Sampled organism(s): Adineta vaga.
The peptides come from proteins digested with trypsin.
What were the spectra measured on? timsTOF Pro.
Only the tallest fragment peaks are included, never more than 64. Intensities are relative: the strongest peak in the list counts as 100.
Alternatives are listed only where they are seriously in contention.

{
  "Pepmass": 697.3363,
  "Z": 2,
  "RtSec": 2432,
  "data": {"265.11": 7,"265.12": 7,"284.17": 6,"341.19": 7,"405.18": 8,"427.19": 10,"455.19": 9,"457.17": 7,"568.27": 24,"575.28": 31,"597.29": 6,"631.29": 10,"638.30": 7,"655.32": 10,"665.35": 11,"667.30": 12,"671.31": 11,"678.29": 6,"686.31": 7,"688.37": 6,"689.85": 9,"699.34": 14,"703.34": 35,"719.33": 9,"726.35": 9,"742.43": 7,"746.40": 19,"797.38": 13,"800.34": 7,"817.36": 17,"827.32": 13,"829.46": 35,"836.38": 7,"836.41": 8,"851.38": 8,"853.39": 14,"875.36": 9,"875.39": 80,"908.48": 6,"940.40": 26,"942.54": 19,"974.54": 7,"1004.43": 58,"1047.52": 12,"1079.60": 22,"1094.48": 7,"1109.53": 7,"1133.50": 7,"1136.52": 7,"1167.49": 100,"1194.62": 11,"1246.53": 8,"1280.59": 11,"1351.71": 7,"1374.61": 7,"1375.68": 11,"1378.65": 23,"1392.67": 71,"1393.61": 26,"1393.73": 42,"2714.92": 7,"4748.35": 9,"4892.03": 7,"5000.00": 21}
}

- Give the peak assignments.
  405.18 -> y3; 575.28 -> y5; 703.34 -> y6; 875.39 -> y8; 1004.43 -> y9; 1167.49 -> y10; 1280.59 -> y11; 686.31 -> y6-NH3

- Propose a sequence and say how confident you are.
  LLYEGDQGIDDR
Reliability: near certain
Competing matches: none found

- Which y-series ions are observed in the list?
  y3, y5, y6, y8, y9, y10 and y11.